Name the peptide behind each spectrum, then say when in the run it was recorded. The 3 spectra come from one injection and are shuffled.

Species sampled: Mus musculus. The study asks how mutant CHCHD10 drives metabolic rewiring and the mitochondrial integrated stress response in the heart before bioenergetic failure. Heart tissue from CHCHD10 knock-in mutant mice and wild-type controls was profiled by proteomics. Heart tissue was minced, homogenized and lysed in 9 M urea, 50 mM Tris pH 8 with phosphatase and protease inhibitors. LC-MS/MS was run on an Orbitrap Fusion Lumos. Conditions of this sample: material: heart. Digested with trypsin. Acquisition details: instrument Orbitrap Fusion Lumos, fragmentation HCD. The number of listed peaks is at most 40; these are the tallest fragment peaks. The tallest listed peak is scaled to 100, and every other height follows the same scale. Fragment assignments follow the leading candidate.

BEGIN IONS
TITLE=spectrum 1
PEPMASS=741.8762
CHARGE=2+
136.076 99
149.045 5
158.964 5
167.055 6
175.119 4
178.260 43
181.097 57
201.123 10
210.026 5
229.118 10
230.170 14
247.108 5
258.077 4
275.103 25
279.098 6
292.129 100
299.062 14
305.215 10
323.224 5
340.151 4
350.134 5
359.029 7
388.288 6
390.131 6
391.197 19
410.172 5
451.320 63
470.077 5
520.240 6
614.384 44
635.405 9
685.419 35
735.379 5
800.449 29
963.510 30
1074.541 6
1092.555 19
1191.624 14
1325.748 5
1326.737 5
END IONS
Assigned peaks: {"136.08": "immonium Y", "201.12": "int(VE-CO)", "229.12": "int(VE)", "275.10": "b2-NH3", "279.10": "int(YD)", "292.13": "b2", "305.22": "tag ion", "350.13": "int(YDA)", "391.20": "b3", "451.32": "y1", "520.24": "b4", "614.38": "y2", "685.42": "y3", "800.45": "y4", "963.51": "y5", "1074.54": "y6-H2O", "1092.56": "y6", "1191.62": "y7"}
Match: YQVEYDAYK(tmtpro)
Chance of being right: 99%
Recorded at 39.4 min

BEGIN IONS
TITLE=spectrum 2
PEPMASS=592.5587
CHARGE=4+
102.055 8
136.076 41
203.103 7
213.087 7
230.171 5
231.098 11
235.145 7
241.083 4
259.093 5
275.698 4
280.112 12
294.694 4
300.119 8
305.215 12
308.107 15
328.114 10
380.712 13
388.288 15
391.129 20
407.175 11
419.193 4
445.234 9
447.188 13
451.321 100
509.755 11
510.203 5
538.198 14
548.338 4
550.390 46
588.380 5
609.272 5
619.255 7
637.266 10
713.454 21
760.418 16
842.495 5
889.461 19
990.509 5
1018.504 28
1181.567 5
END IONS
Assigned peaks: {"102.06": "immonium E", "136.08": "immonium Y", "203.10": "a2", "213.09": "b2-H2O", "231.10": "b2", "241.08": "int(EE-H2O)", "259.09": "int(EE)", "275.70": "y2++", "280.11": "int(C(cam)F-CO)", "305.22": "tag ion", "308.11": "int(C(cam)F)", "328.11": "int(PDD)", "391.13": "b3", "407.18": "int(C(cam)FV)", "451.32": "y1", "510.20": "a4", "538.20": "b4", "548.34": "int(DK(tmtpro))", "550.39": "y2", "609.27": "a5", "619.26": "b5-H2O", "637.27": "b5", "713.45": "y3", "760.42": "int(PDDK(tmtpro))", "842.50": "y4", "889.46": "int(PDDK(tmtpro)E)", "1018.50": "int(PDDK(tmtpro)EE)"}
Match: TEC(cam)FVPDDK(tmtpro)EEYVK(tmtpro)
Chance of being right: 99%
Recorded at 50.8 min

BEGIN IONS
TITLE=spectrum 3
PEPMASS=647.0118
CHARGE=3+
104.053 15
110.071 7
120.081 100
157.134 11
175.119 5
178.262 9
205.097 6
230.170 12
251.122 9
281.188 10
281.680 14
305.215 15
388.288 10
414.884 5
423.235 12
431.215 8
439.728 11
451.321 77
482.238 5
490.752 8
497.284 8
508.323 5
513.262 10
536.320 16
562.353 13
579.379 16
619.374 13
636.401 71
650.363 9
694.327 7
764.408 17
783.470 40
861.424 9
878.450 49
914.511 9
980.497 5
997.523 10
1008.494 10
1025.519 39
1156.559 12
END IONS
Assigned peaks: {"104.05": "immonium M", "110.07": "immonium H", "120.08": "immonium F", "157.13": "a2", "205.10": "int(FG)", "281.68": "y2-NH3++", "305.22": "tag ion", "423.24": "b4", "431.22": "b8-NH3++", "439.73": "b8++", "451.32": "y1", "508.32": "a5", "513.26": "b9++", "536.32": "b5", "562.35": "y2-NH3", "579.38": "y2", "619.37": "y3-NH3", "636.40": "y3", "650.36": "b6", "764.41": "b7", "783.47": "y4", "861.42": "b8-NH3", "878.45": "b8", "914.51": "y5", "997.52": "a9", "1008.49": "b9-NH3", "1025.52": "b9", "1156.56": "b10"}
Match: AITHLNNNFMFGQK(tmtpro)
Chance of being right: 99%
Recorded at 54.8 min